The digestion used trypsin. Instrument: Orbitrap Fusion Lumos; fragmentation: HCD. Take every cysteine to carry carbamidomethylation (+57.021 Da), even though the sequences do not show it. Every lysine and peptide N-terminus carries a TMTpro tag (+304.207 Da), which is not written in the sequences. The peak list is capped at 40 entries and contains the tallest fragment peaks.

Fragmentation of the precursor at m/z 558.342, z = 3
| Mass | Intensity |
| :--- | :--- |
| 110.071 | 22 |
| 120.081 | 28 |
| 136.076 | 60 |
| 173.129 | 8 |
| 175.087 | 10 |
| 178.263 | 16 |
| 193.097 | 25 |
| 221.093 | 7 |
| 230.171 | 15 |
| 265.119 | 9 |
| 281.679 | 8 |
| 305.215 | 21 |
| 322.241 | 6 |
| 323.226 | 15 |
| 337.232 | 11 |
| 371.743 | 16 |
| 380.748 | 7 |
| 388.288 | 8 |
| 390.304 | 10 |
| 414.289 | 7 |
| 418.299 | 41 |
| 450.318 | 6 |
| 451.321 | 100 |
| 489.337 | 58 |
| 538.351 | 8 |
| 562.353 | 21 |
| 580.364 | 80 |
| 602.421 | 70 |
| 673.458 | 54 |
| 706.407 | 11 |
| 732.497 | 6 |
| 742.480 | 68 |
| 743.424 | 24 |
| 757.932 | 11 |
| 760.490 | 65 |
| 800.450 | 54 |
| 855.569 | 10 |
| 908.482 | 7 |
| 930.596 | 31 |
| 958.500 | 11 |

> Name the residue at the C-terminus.
Lysine, i.e. K.

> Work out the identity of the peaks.
451.321  y1 +K
580.364  y2 +E
743.424  y3 +Y
800.450  y4 +G
418.299  b1 +L
489.337  b2 +A
602.421  b3 +L
673.458  b4 +A
760.490  b5 +S
930.596  b7 +LG
562.353  y2-H2O
281.679  y2-H2O++
742.480  b5-H2O
855.569  b6-H2O
390.304  a1
732.497  a5
193.097  int. GY-CO
221.093  int. GY
136.076  Imm-Y
305.215  tag ion

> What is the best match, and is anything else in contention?
LALASLGYEK
ID confidence: 0.99

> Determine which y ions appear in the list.
y1, y2, y3 and y4.

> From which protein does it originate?
Programmed cell death 6-interacting protein (Pdcd6ip, Q9WU78), residues 111 to 120.

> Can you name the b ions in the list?
b1, b2, b3, b4, b5 and b7.

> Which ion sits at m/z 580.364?
It is y2 at m/z 580.364: the last 2 residues (EK), charge 1+.